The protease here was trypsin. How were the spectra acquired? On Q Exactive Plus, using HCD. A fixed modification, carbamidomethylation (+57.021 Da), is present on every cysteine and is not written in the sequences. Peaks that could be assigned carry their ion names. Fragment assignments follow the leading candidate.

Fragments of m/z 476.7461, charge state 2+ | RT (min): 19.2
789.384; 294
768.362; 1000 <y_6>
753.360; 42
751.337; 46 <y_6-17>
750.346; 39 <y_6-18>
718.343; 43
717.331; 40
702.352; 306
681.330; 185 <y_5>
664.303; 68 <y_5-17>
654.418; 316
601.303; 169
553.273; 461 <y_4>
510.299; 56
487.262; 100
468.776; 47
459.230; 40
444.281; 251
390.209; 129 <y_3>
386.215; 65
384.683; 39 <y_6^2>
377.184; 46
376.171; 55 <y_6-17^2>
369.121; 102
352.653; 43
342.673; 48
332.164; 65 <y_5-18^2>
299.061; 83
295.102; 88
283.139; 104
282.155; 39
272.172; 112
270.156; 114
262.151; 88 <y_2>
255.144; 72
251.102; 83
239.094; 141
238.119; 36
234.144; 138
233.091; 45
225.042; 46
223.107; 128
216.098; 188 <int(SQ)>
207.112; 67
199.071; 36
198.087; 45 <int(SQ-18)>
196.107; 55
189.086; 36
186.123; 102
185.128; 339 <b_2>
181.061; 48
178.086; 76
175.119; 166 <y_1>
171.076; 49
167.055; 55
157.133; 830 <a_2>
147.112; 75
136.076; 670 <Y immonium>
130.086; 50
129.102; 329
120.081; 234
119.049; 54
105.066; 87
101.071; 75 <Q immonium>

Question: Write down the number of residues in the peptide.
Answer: The peptide has 8 residues.

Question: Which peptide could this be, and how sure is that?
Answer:
1. ALSQYQSR 0.99

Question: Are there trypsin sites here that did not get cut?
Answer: Missed sites: 0.